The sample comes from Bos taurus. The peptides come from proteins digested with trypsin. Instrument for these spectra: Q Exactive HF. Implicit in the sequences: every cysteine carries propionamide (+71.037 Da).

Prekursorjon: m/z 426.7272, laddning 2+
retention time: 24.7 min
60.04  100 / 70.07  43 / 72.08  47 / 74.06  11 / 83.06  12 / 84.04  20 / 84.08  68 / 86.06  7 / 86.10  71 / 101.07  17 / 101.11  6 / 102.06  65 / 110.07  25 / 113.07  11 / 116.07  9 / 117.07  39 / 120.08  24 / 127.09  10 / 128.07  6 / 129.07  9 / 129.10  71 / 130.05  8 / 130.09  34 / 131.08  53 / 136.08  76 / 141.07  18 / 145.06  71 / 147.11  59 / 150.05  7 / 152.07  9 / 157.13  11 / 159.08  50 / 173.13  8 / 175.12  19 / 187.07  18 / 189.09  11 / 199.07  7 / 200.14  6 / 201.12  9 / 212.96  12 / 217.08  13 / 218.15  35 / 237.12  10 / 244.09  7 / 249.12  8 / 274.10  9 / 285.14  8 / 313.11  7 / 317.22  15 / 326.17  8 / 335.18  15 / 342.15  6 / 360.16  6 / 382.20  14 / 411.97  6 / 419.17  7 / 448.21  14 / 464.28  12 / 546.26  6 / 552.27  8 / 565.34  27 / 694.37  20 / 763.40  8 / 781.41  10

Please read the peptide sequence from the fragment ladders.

Precursor record: m/z 426.7272 | charge 2+ | neutral mass 851.440 Da.

We read the y series from the C-terminus, starting from water plus a proton (19.018):
y1 147.11: +128.09 = K
y2 218.15: +71.04 = A
y3 317.22: +99.07 = V
y4 464.28: +147.06 = F
y5 565.34: +101.06 = T
y6 694.37: +129.03 = E
y7 781.41: +87.04 = S
MH+ exceeds the last y ion by 71.04, corresponding to A

With a calculated mass of 851.439 Da, ASETFVAK is the matched peptide.

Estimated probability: 99%
Labelled peaks: 147.11 -> y1, 218.15 -> y2, 317.22 -> y3, 464.28 -> y4, 565.34 -> y5, 694.37 -> y6, 781.41 -> y7, 159.08 -> b2, 129.10 -> y1-18, 130.09 -> y1-17, 200.14 -> y2-18, 201.12 -> y2-17, 763.40 -> y7-18, 382.20 -> y7-18(2+), 141.07 -> b2-18, 131.08 -> a2, 60.04 -> immonium S, 72.08 -> immonium V, 74.06 -> immonium T, 84.04 -> immonium E-18, 84.08 -> immonium K-17, 101.11 -> immonium K, 102.06 -> immonium E, 120.08 -> immonium F